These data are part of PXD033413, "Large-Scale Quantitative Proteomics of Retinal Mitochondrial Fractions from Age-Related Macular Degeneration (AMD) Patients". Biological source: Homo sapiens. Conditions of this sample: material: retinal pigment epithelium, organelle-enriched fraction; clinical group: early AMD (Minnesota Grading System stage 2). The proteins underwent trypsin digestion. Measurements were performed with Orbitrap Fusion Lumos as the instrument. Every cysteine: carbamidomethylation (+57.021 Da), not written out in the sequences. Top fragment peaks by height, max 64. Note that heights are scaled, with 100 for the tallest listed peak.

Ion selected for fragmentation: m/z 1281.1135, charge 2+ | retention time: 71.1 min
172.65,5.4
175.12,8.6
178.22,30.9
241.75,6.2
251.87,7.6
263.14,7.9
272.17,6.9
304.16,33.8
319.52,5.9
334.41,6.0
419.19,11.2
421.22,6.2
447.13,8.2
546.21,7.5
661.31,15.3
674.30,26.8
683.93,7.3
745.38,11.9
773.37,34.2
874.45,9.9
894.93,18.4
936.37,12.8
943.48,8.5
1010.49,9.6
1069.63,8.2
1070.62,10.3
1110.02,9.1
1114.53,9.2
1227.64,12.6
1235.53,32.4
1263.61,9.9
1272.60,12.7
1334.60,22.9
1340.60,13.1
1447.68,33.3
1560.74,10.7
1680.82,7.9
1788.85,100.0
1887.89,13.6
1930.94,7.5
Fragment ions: 175.12 is y1 | 304.16 is y2 | 419.19 is y3 | 447.13 is internal-DTDD | 661.31 is y5 | 674.30 is b6 | 773.37 is b7 | 894.93 is y15++ | 936.37 is y7 | 1110.02 is y19++ | 1114.53 is b10 | 1227.64 is b11 | 1235.53 is y10 | 1272.60 is prec-NH3++ | 1334.60 is y11 | 1447.68 is y12 | 1560.74 is y13 | 1788.85 is y15 | 1887.89 is y16
Suggested sequence: VKDTDDVPMILVGNKCDLEDER - 0.99
Chemical formula: C106H177N29O40S2; Intensity explained: 69%